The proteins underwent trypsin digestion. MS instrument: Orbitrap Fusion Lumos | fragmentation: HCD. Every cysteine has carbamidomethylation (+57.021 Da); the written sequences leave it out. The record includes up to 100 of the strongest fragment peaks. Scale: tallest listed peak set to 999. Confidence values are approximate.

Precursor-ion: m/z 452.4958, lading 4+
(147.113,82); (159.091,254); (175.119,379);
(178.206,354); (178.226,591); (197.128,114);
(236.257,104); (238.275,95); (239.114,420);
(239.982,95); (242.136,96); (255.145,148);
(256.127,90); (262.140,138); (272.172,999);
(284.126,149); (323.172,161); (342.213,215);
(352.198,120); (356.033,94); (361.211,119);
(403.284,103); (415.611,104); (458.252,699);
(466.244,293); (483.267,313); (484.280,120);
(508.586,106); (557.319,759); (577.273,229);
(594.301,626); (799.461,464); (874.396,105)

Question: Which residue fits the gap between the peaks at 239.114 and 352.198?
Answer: Observed 113.084, residue mass 113.084, matched to leucine or isoleucine (L/I).

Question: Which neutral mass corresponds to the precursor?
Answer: 1805.954 Da, obtained as 4 × (m/z − 1.00728).

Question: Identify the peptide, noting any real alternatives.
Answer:
1. HTLNQIDSVK(+114.04)VWPR 0.99

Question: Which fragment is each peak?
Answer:
- 159.091: imm. W
- 175.119: y1
- 239.114: b2
- 255.145: y2-NH3
- 272.172: y2
- 342.213: internal VK(+114.04)
- 352.198: b3
- 458.252: y3
- 466.244: b4
- 484.280: y7-H2O++
- 557.319: y4
- 577.273: b5-NH3
- 594.301: b5
- 799.461: y5

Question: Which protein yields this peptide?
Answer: Alpha-2-HS-glycoprotein (AHSG, P12763, Bos taurus), residues 58 to 71.